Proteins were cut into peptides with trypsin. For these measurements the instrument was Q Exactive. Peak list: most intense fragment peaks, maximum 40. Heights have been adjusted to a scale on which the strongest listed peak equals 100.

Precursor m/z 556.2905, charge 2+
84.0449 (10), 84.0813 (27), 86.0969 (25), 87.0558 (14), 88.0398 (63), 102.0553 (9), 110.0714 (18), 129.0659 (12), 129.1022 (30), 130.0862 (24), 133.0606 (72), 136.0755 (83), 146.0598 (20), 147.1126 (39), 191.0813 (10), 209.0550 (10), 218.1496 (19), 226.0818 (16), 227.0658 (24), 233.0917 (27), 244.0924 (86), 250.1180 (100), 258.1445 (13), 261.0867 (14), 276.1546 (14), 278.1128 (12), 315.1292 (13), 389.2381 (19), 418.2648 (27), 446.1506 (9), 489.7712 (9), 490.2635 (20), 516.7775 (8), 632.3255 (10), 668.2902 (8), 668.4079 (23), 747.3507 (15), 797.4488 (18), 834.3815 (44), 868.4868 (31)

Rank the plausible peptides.
DQAELHSLAK [confident, 99%]

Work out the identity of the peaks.
- 84.0449: Imm-E-H2O
- 84.0813: Imm-K-NH3
- 86.0969: Imm-L/I
- 88.0398: a_1
- 102.0553: Imm-E
- 110.0714: Imm-H
- 129.1022: y_1-H2O
- 130.0862: y_1-NH3
- 147.1126: y_1
- 218.1496: y_2
- 226.0818: b_2-H2O
- 227.0658: b_2-NH3
- 244.0924: b_2
- 315.1292: b_3
- 418.2648: y_4
- 489.7712: y_9-H2O 2+
- 490.2635: y_9-NH3 2+
- 668.4079: y_6
- 797.4488: y_7
- 868.4868: y_8
Probable second peptide in the scan: NYSDNELEK (2+), giving y_2 276.1546, b_2 278.1128, y_3 389.2381, y_5 632.3255, y_6 747.3507, y_7 834.3815